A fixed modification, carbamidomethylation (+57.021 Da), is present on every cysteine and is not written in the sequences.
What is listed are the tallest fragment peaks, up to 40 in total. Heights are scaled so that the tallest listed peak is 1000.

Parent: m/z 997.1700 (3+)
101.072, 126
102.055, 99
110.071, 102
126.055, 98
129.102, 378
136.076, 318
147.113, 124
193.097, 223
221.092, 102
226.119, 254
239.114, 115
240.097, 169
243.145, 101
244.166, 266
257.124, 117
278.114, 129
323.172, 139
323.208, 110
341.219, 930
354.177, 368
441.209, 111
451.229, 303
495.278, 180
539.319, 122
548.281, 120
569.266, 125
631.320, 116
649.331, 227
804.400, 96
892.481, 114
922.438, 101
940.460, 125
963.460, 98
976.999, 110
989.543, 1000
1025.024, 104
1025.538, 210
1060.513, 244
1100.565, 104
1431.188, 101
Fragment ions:
ion	m/z
y1 +K	147.113
y2 +P	244.166
y3 +P	341.219
y5 +PT	539.319
y8 +PQQ	892.481
y9 +P	989.543
y9²⁺	495.278
y18²⁺	1025.024
b10	940.460
y1-H2O	129.102
y3-H2O	323.208
y10-NH3	1100.565
b5-H2O	354.177
b7-H2O	569.266
b10-H2O	922.438
internal PQ	226.119
internal QQ	257.124
internal QPP	323.172
internal QSPQ	441.209
internal PQQP	451.229
internal PQQPP	548.281
internal PPQQPT	649.331
Imm-Q	101.072
Sequence: GSGVAQSPQQPPPQQQQQQPPQQPTPPK picked at isotope +1
Reliability: likely
Other contenders: nothing close
Measured neutral mass: 2988.488 Da (M+1 peak)

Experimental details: The sample derives from Homo sapiens. Sample details: material: peripheral blood mononuclear cells; treatment: untreated control; extract: nuclear proteins; method: Q Exactive LC-MS/MS. Proteins were subjected to digestion with trypsin. Fragmented using HCD.